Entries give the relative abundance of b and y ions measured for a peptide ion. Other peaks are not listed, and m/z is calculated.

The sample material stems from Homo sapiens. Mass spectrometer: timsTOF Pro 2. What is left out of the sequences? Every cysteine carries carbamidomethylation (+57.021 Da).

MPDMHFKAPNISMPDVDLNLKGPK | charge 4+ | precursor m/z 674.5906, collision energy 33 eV
	[344.127, 10] "b3+"
	[385.250, 11] "y7++"
	[429.282, 22] "y4+"
	[442.764, 62] "y8++"
	[479.717, 59] "b8++"
	[492.298, 79] "y9++"
	[542.366, 58] "y5+"
	[585.265, 67] "b10++"
	[598.338, 100] "y11++"
	[612.227, 83] "b5+"
	[641.807, 55] "b11++"
	[656.409, 56] "y6+"
	[663.858, 53] "y12++"
	[685.323, 71] "b12++"
	[750.843, 27] "b13++"
	[769.493, 68] "y7+"
	[856.883, 31] "b15++"
	[869.464, 31] "y16++"
	[884.520, 32] "y8+"
	[958.427, 21] "b8+"
	[983.588, 13] "y9+"
	[1055.480, 22] "b9+"
	[1098.615, 12] "y10+"
	[1195.668, 48] "y11+"
	[1282.607, 11] "b11+"
	[1369.639, 50] "b12+"
	[1413.741, 35] "y13+"
	[1500.680, 10] "b13+"

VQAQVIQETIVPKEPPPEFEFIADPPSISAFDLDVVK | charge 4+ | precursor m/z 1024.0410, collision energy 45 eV
	[299.171, 41] "b3+"
	[345.250, 100] "y3+"
	[427.230, 36] "b4+"
	[526.298, 33] "b5+"
	[694.377, 71] "y13++"
	[1209.684, 55] "b11+"

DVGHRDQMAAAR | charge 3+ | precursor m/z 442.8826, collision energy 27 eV
	[317.193, 22] "y3+"
	[388.230, 42] "y4+"
	[459.732, 45] "y8++"
	[528.262, 22] "y9++"
	[556.773, 100] "y10++"
	[606.307, 31] "y11++"
	[680.311, 25] "b6+"
	[762.356, 40] "y7+"
	[808.370, 57] "b7+"
	[939.410, 19] "b8+"

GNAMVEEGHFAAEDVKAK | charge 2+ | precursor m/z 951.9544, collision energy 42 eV
	[243.109, 42] "b3+"
	[346.245, 71] "y3+"
	[374.149, 95] "b4+"
	[445.313, 71] "y4+"
	[602.260, 52] "b6+"
	[760.420, 18] "y7+"
	[788.324, 55] "b8+"
	[831.457, 58] "y8+"
	[978.525, 36] "y9+"
	[1072.452, 100] "b10+"
	[1115.584, 36] "y10+"
	[1172.606, 15] "y11+"
	[1214.526, 70] "b12+"
	[1301.648, 50] "y12+"
	[1430.691, 20] "y13+"
	[1458.595, 15] "b14+"
	[1529.759, 18] "y14+"

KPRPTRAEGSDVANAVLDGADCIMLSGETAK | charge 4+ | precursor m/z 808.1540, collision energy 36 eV
	[319.198, 17] "y3+"
	[448.240, 22] "y4+"
	[505.262, 48] "y5+"
	[555.270, 24] "y10++"
	[592.294, 100] "y6+"
	[598.313, 77] "b11++"
	[647.847, 16] "b12++"
	[676.813, 41] "y13++"
	[683.365, 28] "b13++"
	[705.378, 24] "y7+"
	[740.387, 27] "b14++"
	[775.905, 57] "b15++"
	[825.440, 80] "b16++"
	[836.418, 48] "y8+"
	[881.982, 9] "b17++"
	[936.537, 18] "b8+"
	[939.495, 9] "b18++"
	[949.502, 32] "y9+"
	[1061.038, 9] "b21++"
	[1109.533, 32] "y10+"
	[1141.053, 18] "b22++"
	[1195.618, 28] "b11+"
	[1224.560, 24] "y11+"
	[1263.115, 27] "b24++"
	[1295.597, 34] "y12+"
	[1467.645, 39] "y14+"
	[1580.729, 49] "y15+"

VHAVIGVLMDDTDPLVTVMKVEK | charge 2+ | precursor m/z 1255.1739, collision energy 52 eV
	[407.240, 64] "b4+"
	[520.324, 100] "b5+"
	[577.346, 47] "b6+"
	[676.414, 20] "b7+"
	[789.498, 89] "b8+"
	[920.539, 71] "b9+"
	[1035.566, 47] "b10+"
	[1143.681, 80] "y10+"
	[1150.593, 22] "b11+"
	[1359.755, 18] "y12+"
	[1366.667, 44] "b13+"

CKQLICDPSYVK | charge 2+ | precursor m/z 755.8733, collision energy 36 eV
	[246.181, 15] "y2+"
	[289.133, 28] "b2+"
	[409.245, 39] "y3+"
	[417.191, 58] "b3+"
	[496.277, 55] "y4+"
	[530.276, 32] "b4+"
	[593.329, 100] "y5+"
	[643.360, 35] "b5+"
	[708.356, 68] "y6+"
	[803.390, 16] "b6+"
	[868.387, 43] "y7+"
	[918.417, 41] "b7+"
	[981.471, 20] "y8+"
	[1015.470, 6] "b8+"
	[1094.555, 7] "y9+"
	[1222.614, 19] "y10+"
	[1265.565, 8] "b10+"
	[1364.634, 28] "b11+"

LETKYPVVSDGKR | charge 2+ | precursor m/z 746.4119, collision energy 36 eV
	[360.235, 22] "y3+"
	[472.277, 70] "b4+"
	[562.294, 10] "y5+"
	[635.340, 10] "b5+"
	[760.431, 9] "y7+"
	[857.484, 100] "y8+"
	[1020.547, 31] "y9+"
	[1148.642, 20] "y10+"

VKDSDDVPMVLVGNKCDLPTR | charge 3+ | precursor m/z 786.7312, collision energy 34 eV
	[228.171, 37] "b2+"
	[276.167, 29] "y2+"
	[343.198, 39] "b3+"
	[373.219, 18] "y3+"
	[428.706, 37] "b8++"
	[430.230, 42] "b4+"
	[486.303, 8] "y4+"
	[494.226, 100] "b9++"
	[502.253, 15] "y8++"
	[530.764, 42] "y9++"
	[545.257, 28] "b5+"
	[580.298, 9] "y10++"
	[600.302, 20] "b11++"
	[636.840, 19] "y11++"
	[660.284, 18] "b6+"
	[759.352, 26] "b7+"
	[761.361, 53] "y6+"
	[800.421, 26] "y14++"
	[907.469, 17] "y16++"
	[936.945, 23] "b17++"
	[964.982, 17] "y17++"
	[1003.499, 8] "y8+"
	[1008.498, 26] "y18++"
	[1060.520, 17] "y9+"
	[1066.012, 82] "y19++"
	[1086.514, 41] "b10+"
	[1159.589, 9] "y10+"
	[1272.673, 16] "y11+"
	[1502.782, 19] "y13+"

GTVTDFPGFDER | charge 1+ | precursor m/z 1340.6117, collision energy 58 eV
	[304.162, 33] "y2+"
	[623.278, 100] "y5+"
	[867.400, 50] "y7+"
	[922.430, 38] "b9+"
	[1166.500, 15] "b11+"

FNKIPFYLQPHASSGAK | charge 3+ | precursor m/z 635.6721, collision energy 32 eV
	[262.119, 36] "b2+"
	[275.171, 19] "y3+"
	[362.203, 46] "y4+"
	[377.696, 41] "y8++"
	[390.214, 44] "b3+"
	[449.235, 45] "y5+"
	[455.745, 30] "b7++"
	[503.298, 75] "b4+"
	[520.273, 66] "y6+"
	[576.316, 7] "b9++"
	[579.799, 21] "y11++"
	[600.350, 7] "b5+"
	[653.333, 35] "y12++"
	[657.331, 7] "y7+"
	[701.859, 40] "y13++"
	[747.419, 26] "b6+"
	[754.384, 100] "y8+"
	[758.401, 7] "y14++"
	[882.443, 27] "y9+"
	[910.482, 21] "b7+"
	[995.527, 7] "y10+"
	[1158.590, 34] "y11+"
	[1305.659, 44] "y12+"
	[1402.711, 17] "y13+"

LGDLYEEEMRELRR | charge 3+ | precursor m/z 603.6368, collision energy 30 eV
	[222.656, 21] "y3++"
	[286.140, 67] "b3+"
	[331.220, 10] "y2+"
	[399.224, 7] "b4+"
	[430.748, 9] "y6++"
	[444.304, 13] "y3+"
	[495.269, 36] "y7++"
	[559.790, 46] "y8++"
	[562.287, 5] "b5+"
	[573.347, 4] "y4+"
	[618.782, 15] "b10++"
	[624.312, 68] "y9++"
	[691.330, 3] "b6+"
	[705.843, 100] "y10++"
	[729.448, 17] "y5+"
	[739.845, 14] "b12++"
	[762.385, 33] "y11++"
	[817.896, 9] "b13++"
	[819.899, 46] "y12++"
	[820.372, 16] "b7+"
	[848.410, 72] "y13++"
	[1080.455, 6] "b9+"
	[1236.557, 12] "b10+"
	[1365.599, 11] "b11+"
	[1523.763, 2] "y11+"

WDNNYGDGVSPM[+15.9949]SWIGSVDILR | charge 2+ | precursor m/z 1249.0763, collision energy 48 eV
	[401.287, 70] "y3+"
	[516.314, 54] "y4+"
	[615.382, 22] "y5+"
	[693.263, 11] "b5+"
	[702.414, 77] "y6+"
	[759.436, 34] "y7+"
	[872.520, 55] "y8+"
	[922.333, 11] "b8+"
	[1021.401, 27] "b9+"
	[1108.433, 100] "b10+"
	[1145.631, 29] "y10+"
	[1389.719, 55] "y12+"
	[1476.752, 27] "y13+"
	[1575.820, 64] "y14+"